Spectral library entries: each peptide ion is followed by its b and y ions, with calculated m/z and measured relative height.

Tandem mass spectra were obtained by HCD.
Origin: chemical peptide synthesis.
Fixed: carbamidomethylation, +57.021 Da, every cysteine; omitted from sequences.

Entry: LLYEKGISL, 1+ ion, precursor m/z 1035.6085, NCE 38
    227.175[100] (b2)
    390.239[27] (b3)
    517.334[22] (y5)
    519.281[11] (b4)
    704.398[42] (b6)

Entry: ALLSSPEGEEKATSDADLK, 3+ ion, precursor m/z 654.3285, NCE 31
    147.113[16] (y1)
    185.128[68] (b2)
    260.197[41] (y2)
    298.213[11] (b3)
    375.224[3] (y3)
    446.261[15] (y4)
    539.275[1] (y10^2+)
    561.288[2] (y5)
    632.307[15] (y12^2+)
    648.320[7] (y6)
    696.828[5] (y13^2+)
    745.354[100] (y14^2+)
    749.368[11] (y7)
    788.870[56] (y15^2+)
    820.405[15] (y8)
    832.386[93] (y16^2+)
    888.929[74] (y17^2+)
    948.500[8] (y9)
    1077.542[12] (y10)
    1263.606[6] (y12)
    1392.649[2] (y13)

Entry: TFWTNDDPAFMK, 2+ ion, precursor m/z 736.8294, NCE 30
    147.113[18] (y1)
    249.123[39] (b2)
    278.153[22] (y2)
    425.222[16] (y3)
    435.203[10] (b3)
    496.259[4] (y4)
    536.250[6] (b4)
    593.312[100] (y5)
    612.771[11] (y10^2+)
    708.339[17] (y6)
    823.365[16] (y7)
    937.408[50] (y8)
    1038.456[81] (y9)
    1048.437[4] (b9)
    1224.535[52] (y10)

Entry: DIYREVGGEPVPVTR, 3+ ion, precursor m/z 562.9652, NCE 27
    175.119[2] (y1)
    229.118[8] (b2)
    236.648[23] (y4^2+)
    276.167[2] (y2)
    334.708[23] (y6^2+)
    375.235[2] (y3)
    388.701[1] (b6^2+)
    417.211[1] (b7^2+)
    445.722[2] (b8^2+)
    472.288[100] (y4)
    505.785[2] (y10^2+)
    510.243[5] (b9^2+)
    548.283[2] (b4)
    558.770[8] (b10^2+)
    571.356[5] (y5)
    608.304[1] (b11^2+)
    648.357[1] (y12^2+)
    668.409[48] (y6)
    677.325[4] (b5)
    729.889[16] (y13^2+)
    776.394[11] (b6)
    797.452[1] (y7)
    833.415[5] (b7)
    854.473[1] (y8)
    890.437[12] (b8)
    911.495[2] (y9)
    1019.479[44] (b9)
    1215.600[3] (b11)